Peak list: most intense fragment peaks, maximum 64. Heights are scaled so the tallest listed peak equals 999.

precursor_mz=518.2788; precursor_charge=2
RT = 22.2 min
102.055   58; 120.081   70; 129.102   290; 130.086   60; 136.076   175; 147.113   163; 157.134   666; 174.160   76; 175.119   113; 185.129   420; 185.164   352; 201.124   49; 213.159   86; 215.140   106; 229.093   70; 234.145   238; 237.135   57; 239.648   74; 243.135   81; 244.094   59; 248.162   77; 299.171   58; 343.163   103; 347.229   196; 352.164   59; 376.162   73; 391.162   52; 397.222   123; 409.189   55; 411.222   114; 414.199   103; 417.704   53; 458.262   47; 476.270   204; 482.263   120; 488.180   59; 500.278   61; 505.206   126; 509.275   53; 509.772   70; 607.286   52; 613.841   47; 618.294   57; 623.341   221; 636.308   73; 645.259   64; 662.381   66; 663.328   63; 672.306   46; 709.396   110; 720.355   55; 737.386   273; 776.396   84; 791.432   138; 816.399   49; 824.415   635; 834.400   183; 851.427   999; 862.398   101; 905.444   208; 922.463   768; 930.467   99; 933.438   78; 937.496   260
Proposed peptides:
  LANNFELSK - very strong, 99%
Molecular formula: C46H74N12O15
Share of listed intensity explained: 60%
Bond coverage: 8 of 8
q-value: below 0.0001
Protein's organism: Cellulophaga lytica
Neutral mass: 1034.543 Da
Residues the ladder does not order: none
Identified fragments: 147.113 -> y1, 234.145 -> y2, 347.229 -> y3, 476.270 -> y4, 623.341 -> y5, 737.386 -> y6, 851.427 -> y7, 922.463 -> y8, 185.129 -> b2, 299.171 -> b3, 129.102 -> y1-H2O, 130.086 -> y1-NH3, 458.262 -> y4-H2O, 720.355 -> y6-NH3, 834.400 -> y7-NH3, 417.704 -> y7-NH3++, 905.444 -> y8-NH3, 672.306 -> b6-NH3, 157.134 -> a2, 509.275 -> precursor-H2O++, 201.124 -> LS internal, 215.140 -> EL-CO internal, 229.093 -> NN internal, 243.135 -> EL internal, 376.162 -> NNF internal, 391.162 -> NFE internal, 505.206 -> NNFE internal, 102.055 -> imm. E, 120.081 -> imm. F

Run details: The study's record names Cellulophaga lytica and Pseudosulfitobacter pseudonitzschiae. Experimental condition: material: cells from agar colonies; medium: RMAR agar (1.2% agar). Protease: trypsin. MS instrument: Orbitrap Exploris 480 | fragmentation: HCD.